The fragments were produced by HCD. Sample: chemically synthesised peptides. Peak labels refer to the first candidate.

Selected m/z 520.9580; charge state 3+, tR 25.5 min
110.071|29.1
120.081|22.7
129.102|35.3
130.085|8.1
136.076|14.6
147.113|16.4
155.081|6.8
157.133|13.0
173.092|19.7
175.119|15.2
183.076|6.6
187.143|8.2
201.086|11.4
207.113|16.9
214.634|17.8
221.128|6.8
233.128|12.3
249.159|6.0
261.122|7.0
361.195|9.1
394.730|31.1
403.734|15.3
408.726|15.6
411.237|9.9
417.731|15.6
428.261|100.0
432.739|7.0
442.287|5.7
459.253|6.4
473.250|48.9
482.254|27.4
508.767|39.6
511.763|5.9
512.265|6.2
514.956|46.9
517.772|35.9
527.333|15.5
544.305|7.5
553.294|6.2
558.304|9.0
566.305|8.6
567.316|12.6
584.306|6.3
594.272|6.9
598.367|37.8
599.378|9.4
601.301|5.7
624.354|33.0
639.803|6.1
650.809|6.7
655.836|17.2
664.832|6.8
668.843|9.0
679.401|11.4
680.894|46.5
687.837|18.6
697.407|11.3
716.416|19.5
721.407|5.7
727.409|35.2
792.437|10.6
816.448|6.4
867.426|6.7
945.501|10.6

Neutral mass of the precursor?
Computed: 1559.852 Da. Method: (m/z − 1.00728) × 3.

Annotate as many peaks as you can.
175.119 -> y1 +R; 428.261 -> y4 +PGV; 214.634 -> y4++; 527.333 -> y5 +V; 598.367 -> y6 +A; 727.409 -> y7 +E; 432.739 -> y8++ +H; 624.354 -> y11++ +NRL; 680.894 -> y12++ +I; 716.416 -> y13++ +A; 201.086 -> b2 +EA; 697.407 -> b6; 417.731 -> b7++ +H; 482.254 -> b8++ +E; 517.772 -> b9++ +A; 411.237 -> y4-NH3; 183.076 -> b2-H2O; 566.305 -> b5-H2O; 816.448 -> b7-H2O; 408.726 -> b7-H2O++; 945.501 -> b8-H2O; 473.250 -> b8-H2O++; 508.767 -> b9-H2O++; 558.304 -> b10-H2O++; 173.092 -> a2; 514.956 -> p-H2O+++; 155.081 -> int(PG); 110.071 -> immonium H

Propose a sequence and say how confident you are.
EAINRLHEAVPGVR (prob. 99%)

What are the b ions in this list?
b2, b6, b7, b8 and b9.

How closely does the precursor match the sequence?
Calculation gives m/z 520.9584, hence an error of -0.7 ppm.

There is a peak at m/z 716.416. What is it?
Ion: y13++. m/z: 716.416. Corresponds to the last 13 residues (AINRLHEAVPGVR), charge 2+.